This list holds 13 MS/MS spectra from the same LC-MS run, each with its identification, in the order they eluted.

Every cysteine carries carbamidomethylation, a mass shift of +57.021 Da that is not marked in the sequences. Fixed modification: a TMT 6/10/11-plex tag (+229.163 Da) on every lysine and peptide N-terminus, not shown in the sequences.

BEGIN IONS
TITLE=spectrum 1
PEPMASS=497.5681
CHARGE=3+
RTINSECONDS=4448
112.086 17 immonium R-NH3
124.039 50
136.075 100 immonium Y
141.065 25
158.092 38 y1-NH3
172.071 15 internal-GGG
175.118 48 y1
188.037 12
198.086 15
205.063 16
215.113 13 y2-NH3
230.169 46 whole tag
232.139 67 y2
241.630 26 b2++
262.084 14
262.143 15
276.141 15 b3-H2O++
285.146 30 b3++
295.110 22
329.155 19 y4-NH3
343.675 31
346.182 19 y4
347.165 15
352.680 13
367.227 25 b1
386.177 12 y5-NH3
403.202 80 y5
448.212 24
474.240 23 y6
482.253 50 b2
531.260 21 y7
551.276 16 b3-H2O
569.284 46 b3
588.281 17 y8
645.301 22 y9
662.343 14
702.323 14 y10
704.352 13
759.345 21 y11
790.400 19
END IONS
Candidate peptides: {"HDSYGGGGGAGGGGR": 0.99}
Precursor error: -2.4 ppm; Bonds covered: 13 of 14; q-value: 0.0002

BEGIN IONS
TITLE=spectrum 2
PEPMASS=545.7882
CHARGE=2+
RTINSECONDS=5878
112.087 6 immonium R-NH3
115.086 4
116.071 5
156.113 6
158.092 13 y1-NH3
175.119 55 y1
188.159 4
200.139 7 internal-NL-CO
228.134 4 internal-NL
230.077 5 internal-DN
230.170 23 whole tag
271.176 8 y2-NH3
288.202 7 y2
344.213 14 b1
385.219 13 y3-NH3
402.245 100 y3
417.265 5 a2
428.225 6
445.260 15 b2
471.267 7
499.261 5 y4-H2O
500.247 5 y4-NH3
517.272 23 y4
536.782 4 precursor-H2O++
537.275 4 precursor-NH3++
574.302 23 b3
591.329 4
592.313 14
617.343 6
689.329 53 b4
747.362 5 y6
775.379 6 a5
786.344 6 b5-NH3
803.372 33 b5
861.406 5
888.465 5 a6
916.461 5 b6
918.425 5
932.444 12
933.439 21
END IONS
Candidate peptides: {"NTEDNLR": 0.99}
Precursor error: +0.1 ppm; Bonds covered: 6 of 6; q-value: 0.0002

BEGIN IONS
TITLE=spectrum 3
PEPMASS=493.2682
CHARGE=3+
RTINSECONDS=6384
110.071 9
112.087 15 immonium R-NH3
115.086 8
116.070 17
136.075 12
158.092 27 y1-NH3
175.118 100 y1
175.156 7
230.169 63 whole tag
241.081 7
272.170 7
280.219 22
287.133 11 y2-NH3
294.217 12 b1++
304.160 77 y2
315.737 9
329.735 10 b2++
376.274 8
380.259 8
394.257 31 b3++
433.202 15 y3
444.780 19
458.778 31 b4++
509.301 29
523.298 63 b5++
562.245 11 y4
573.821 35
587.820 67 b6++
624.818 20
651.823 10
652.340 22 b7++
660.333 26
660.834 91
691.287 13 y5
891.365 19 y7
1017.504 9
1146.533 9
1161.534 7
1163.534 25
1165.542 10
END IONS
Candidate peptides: {"KAEEEEER": 0.99}
Precursor error: +0.1 ppm; Bonds covered: 7 of 7; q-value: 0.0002

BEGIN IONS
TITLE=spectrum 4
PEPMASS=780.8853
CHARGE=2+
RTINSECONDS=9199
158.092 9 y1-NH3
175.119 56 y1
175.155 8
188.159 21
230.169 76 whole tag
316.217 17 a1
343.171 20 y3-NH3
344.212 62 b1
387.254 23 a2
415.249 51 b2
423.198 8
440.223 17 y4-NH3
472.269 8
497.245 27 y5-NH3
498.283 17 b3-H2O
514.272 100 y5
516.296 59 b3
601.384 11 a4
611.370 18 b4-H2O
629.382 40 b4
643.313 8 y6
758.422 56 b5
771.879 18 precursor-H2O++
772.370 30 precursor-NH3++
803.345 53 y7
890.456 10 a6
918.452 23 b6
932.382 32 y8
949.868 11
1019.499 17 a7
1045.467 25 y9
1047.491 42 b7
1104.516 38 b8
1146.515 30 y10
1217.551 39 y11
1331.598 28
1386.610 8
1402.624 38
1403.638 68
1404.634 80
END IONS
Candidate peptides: {"NATIECEGPNAR": 0.99}
Precursor error: -0.3 ppm; Bonds covered: 9 of 11; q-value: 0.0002

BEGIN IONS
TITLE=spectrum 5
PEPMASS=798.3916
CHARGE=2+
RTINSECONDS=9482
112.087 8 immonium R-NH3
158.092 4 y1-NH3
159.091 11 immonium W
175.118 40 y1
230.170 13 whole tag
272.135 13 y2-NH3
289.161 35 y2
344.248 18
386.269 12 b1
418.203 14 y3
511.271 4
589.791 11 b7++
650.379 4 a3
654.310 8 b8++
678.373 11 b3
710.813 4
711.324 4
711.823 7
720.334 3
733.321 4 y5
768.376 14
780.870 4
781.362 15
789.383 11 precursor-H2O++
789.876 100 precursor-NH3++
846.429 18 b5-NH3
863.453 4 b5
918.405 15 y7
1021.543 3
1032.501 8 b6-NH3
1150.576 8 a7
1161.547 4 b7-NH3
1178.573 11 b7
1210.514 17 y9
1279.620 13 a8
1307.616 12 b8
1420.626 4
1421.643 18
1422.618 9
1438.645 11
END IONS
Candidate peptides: {"RYEGQWEENR": 0.99}
Precursor error: -0.3 ppm; Bonds covered: 6 of 9; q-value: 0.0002

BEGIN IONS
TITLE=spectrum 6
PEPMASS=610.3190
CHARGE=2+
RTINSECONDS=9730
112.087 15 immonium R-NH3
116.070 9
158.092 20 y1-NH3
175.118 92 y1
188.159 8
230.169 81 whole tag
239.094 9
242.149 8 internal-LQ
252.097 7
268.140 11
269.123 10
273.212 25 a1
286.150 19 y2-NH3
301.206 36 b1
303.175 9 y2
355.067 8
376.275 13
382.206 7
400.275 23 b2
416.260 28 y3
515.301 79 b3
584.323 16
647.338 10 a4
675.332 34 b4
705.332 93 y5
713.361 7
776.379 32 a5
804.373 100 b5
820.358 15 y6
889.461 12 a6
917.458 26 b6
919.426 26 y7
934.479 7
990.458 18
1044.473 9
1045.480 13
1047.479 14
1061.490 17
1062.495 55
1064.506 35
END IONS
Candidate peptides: {"AVDCELQR": 0.99}
Precursor error: +0.4 ppm; Bonds covered: 7 of 7; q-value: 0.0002

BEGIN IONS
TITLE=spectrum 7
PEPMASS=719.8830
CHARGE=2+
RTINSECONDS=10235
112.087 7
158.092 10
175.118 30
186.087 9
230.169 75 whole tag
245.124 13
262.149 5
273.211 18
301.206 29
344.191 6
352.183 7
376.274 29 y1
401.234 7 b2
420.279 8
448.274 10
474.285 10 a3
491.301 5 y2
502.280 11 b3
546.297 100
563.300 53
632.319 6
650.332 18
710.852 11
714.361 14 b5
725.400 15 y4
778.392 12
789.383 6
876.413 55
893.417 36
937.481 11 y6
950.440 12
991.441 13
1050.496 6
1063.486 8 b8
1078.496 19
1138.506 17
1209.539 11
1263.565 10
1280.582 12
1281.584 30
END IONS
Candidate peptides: {"GNTPDAYDK": 0.90}
Precursor error: +0.6 ppm; Bonds covered: 5 of 8; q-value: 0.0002

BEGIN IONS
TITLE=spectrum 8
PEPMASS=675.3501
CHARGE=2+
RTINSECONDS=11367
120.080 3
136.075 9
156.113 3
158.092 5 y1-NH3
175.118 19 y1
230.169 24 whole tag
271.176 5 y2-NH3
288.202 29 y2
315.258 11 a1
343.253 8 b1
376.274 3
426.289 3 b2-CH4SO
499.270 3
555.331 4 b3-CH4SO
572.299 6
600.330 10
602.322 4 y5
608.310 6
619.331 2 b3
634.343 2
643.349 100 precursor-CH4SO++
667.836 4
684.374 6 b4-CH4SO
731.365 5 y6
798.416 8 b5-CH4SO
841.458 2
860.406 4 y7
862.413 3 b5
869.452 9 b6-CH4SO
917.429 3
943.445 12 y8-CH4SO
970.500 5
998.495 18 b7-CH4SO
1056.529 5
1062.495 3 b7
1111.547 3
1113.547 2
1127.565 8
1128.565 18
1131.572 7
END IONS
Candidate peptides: {"LM[Oxidation]EENAELR": 0.99}
Precursor error: -0.2 ppm; Bonds covered: 7 of 8; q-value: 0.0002

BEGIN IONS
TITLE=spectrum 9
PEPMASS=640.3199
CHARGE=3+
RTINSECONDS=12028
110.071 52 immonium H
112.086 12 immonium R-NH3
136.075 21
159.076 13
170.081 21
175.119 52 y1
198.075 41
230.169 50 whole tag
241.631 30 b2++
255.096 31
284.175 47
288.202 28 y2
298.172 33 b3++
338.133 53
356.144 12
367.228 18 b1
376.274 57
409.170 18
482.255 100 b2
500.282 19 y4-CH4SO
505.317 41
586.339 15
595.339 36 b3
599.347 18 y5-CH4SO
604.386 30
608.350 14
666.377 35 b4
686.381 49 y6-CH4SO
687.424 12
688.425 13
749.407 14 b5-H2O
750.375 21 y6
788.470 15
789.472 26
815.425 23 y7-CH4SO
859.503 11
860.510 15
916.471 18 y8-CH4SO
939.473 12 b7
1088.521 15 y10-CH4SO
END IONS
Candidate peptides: {"HDLATGDTESVM[Oxidation]ELR": 0.99}
Precursor error: +3.8 ppm; Bonds covered: 8 of 14; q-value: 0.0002

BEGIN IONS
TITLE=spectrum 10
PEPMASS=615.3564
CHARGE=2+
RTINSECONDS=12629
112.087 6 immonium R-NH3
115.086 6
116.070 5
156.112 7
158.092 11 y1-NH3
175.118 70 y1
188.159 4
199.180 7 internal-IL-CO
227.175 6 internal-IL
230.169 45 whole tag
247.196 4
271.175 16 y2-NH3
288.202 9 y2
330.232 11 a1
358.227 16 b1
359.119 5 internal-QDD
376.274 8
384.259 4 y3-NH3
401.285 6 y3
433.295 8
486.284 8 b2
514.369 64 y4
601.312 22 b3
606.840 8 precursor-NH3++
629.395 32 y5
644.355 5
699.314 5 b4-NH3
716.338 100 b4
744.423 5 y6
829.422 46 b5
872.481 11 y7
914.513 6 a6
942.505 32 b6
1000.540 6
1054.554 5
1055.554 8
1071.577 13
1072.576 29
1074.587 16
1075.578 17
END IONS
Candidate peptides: {"QQDDILIR": 0.99}
Precursor error: +0.3 ppm; Bonds covered: 7 of 7; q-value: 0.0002

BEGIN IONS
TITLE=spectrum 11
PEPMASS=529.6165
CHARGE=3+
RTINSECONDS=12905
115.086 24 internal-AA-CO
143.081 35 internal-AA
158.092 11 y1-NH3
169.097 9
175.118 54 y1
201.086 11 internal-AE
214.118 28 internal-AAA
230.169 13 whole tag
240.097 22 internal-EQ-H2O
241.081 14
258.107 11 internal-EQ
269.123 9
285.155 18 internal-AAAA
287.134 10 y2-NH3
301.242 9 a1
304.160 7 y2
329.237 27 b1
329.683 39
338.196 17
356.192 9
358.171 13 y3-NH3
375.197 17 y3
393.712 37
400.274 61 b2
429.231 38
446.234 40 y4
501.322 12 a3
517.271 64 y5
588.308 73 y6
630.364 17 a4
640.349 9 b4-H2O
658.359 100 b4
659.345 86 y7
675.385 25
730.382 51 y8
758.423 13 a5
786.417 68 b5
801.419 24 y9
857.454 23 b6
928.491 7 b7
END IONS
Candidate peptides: {"VAEEQAAAAAAAER": 0.99}
Precursor error: +0.9 ppm; Bonds covered: 12 of 13; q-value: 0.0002

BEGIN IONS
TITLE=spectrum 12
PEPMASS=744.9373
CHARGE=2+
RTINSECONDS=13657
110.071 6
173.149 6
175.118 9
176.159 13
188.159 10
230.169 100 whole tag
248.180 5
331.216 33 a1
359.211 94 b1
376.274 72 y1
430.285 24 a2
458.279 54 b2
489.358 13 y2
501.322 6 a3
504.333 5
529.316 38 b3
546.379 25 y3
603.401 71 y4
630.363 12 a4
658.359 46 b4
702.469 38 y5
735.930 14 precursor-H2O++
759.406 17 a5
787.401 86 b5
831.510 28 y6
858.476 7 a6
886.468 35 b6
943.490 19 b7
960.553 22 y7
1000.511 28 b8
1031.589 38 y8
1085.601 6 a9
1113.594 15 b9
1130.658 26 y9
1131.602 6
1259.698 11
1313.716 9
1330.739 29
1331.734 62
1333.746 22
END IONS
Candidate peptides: {"EVAEEVGGLK": 0.99}
Precursor error: -0.0 ppm; Bonds covered: 9 of 9; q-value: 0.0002

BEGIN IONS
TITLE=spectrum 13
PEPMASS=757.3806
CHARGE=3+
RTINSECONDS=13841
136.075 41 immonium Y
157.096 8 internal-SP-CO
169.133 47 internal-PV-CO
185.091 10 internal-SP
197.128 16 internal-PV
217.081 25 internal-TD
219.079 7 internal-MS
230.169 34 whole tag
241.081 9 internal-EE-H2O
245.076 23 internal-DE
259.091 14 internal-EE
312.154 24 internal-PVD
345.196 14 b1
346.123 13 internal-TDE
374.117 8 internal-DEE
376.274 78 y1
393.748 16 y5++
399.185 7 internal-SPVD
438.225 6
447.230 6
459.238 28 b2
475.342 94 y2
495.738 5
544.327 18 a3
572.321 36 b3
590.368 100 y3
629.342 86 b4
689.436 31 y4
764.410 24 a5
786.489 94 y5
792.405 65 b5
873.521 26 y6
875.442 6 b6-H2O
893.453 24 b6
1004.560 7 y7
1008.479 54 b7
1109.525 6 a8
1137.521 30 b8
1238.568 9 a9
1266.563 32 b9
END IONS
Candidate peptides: {"DNLGYTDEEMSPVDVK": 0.99}
Precursor error: +0.4 ppm; Bonds covered: 15 of 15; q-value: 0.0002

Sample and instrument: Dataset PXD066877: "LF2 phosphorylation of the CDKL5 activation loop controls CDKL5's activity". The sample material stems from Chlamydomonas reinhardtii. Proteolysis was carried out with trypsin. Precursors were fragmented using HCD.